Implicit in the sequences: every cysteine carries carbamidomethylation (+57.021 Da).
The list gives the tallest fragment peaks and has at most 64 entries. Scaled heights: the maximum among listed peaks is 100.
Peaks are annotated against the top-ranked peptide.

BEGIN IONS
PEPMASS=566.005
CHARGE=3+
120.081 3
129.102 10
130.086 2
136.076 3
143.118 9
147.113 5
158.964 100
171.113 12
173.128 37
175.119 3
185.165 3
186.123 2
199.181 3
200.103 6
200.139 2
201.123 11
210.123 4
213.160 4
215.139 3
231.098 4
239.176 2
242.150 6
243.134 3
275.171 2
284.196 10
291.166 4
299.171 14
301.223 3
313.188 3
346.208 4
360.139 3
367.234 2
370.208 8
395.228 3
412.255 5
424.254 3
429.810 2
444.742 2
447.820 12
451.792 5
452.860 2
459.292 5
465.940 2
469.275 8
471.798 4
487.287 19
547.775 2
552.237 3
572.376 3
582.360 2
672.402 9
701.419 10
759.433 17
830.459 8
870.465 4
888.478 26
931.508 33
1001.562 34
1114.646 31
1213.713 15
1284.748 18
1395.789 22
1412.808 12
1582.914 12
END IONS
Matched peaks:
- y1 +K, 147.11
- y3 +GS, 291.17
- y5 +PV, 487.29
- y7 +GK, 672.40
- y8 +S, 759.43
- y9 +E, 888.48
- y9^2, 444.74
- y10 +L, 1001.56
- y11 +L, 1114.65
- y12 +V, 1213.71
- y13 +A, 1284.75
- y14 +Q, 1412.81
- y16 +GI, 1582.91
- b2 +LG, 171.11
- b3 +I, 284.20
- b4 +Q, 412.26
- b6 +AV, 582.36
- y1-18, 129.10
- y1-17, 130.09
- y5-18, 469.28
- y9-18, 870.47
- y14-17, 1395.79
- b4-17, 395.23
- a2, 143.12
- internal-VL-28, 185.17
- internal-GK, 186.12
- internal-QA, 200.10
- internal-VL, 213.16
- internal-LE-28, 215.14
- internal-IQ, 242.15
- internal-LE, 243.13
- internal-GIQ, 299.17
- internal-IQA, 313.19
- internal-GIQA, 370.21
ID: LGIQAVLLESGKPVGSK
Confidence: firm
Modified residues: none
Molecular formula: C76H134N20O23
Calculated monoisotopic mass: 1694.9931 Da
Share of listed intensity explained: 55%
Bonds covered: 13 of 16
Source protein: Putative electron-transfer flavoprotein /FAD-dependent / fixCX-like protein (fixC, A0A2K5AT32)
Residues: 25-41
Residues whose order the peaks leave open: G11-K12, P13-V14, G15-S16

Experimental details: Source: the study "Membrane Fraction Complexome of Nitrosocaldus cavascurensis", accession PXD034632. The sample is from Candidatus Nitrosocaldus cavascurensis. Sample details: material: cell membrane fraction; medium: freshwater medium with 1 mM ammonium chloride and 1 mM pyruvate; setting: bioreactor batch culture at 68 °C, pH 7.0; extract: n-dodecyl-beta-D-maltoside solubilized membrane proteins, blue-native PAGE gel bands. Digest: trypsin. Data were collected on Q Exactive HF. Peaks come from MaxQuant's processed lists, in which most multiply charged fragments are given as 1+.